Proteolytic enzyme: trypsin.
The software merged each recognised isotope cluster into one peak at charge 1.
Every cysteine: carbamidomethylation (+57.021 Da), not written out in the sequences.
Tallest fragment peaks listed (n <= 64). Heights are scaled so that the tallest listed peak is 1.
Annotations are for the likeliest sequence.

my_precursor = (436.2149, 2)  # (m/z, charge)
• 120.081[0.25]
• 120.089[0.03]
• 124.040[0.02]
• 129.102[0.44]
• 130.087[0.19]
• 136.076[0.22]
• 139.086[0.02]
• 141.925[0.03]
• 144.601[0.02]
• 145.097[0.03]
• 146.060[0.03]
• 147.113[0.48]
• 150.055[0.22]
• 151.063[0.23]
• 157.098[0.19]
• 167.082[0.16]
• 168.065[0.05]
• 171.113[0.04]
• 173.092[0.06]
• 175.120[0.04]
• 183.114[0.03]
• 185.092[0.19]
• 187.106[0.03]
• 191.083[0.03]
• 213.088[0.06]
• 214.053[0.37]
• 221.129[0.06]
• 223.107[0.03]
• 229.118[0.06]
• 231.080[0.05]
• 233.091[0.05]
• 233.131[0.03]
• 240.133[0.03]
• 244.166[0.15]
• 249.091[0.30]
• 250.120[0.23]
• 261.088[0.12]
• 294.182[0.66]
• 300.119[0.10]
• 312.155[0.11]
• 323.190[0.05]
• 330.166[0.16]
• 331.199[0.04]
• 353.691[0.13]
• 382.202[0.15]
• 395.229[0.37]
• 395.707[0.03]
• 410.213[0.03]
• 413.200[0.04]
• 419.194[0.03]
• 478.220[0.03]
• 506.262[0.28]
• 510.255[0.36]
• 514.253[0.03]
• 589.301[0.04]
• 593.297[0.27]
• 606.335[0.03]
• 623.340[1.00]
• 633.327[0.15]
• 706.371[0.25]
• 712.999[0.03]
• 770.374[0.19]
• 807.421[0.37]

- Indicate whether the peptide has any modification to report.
  Yes. On the peptide: oxidation on M2.

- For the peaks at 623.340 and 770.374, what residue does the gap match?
  Spacing 147.034 -> methionine (M) with oxidation, residue mass 147.035.

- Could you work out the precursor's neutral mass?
  870.415 Da. Working: subtract the proton mass 1.00728 from the m/z, then multiply by 2.

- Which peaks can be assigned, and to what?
  m/z 623.340: y_5
m/z 294.182: y_2
m/z 147.113: y_1
m/z 129.102: y_1-H2O
m/z 395.229: y_3
m/z 510.255: y_4
m/z 249.091: b_2
m/z 120.081: imm(F)
m/z 130.087: y_1-NH3
m/z 770.374: y_6
m/z 185.092: b_2-CH4SO
m/z 330.166: internal IDT
m/z 312.155: internal IDT-H2O
m/z 229.118: internal ID
m/z 231.080: b_2-H2O
m/z 514.253: b_5-CH4SO

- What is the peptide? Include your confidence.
  #1 TM(ox)IDTFK 99%